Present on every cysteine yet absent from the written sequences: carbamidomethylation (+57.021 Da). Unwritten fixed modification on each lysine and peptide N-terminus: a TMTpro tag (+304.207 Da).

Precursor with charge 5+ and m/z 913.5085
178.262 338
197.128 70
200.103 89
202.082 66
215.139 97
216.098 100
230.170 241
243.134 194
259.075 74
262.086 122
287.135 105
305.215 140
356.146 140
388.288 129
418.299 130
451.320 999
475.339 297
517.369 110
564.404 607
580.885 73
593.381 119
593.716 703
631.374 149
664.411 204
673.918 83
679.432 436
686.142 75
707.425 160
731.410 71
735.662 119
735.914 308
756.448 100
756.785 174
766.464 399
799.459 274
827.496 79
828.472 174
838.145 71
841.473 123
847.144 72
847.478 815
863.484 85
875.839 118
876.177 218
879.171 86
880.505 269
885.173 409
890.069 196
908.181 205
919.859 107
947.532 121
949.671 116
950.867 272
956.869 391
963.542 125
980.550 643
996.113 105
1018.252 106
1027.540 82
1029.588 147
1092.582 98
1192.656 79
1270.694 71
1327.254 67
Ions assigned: y1 (451.320), y2 (564.404), y3 (679.432), y4 (766.464), y5 (880.505), y6 (1027.540), b1 (418.299), b2 (517.369), b3 (949.671), b3++ (475.339), b5++ (580.885), b7++ (673.918), b8++ (890.069), b8+++ (593.716), b10++ (996.113), b10+++ (664.411), b11+++ (707.425), b12+++ (756.448), b13+++ (799.459), b14+++ (828.472), b15+++ (847.478), b16++ (1327.254), b16+++ (885.173), b18+++ (956.869), b19+++ (980.550), b20+++ (1018.252), y5-NH3 (863.484), y6-CH4SO (963.542), y7-CH4SO (1092.582), int QA (200.103), int NS (202.082), int LE-CO (215.139), int SQ (216.098), int LE (243.134), int M(ox)N (262.086), int SQA (287.135), intact tag (305.215), b12+++ isotope (756.785)
Best match: IVKPNGEKPDEFESGISQALLELEM(ox)NSDLK
Reliability: 99%
Elemental formula: C177[13C]28H336N40[15N]8O64S; Monoisotopic mass: 4562.4936 Da; Error: +2.7 ppm; Bond coverage: 22 of 29; Taxon: Mus musculus; Measured neutral mass: 4562.506 Da; Residues the ladder does not order: P4-N5, G6-E7, P9-D10, S17-Q18, L21-E24

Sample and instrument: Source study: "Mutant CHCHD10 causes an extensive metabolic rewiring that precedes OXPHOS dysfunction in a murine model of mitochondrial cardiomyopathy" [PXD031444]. The sample was obtained from Mus musculus. Proteolysis: trypsin. For these measurements the instrument was Orbitrap Fusion Lumos and fragmentation was done by HCD.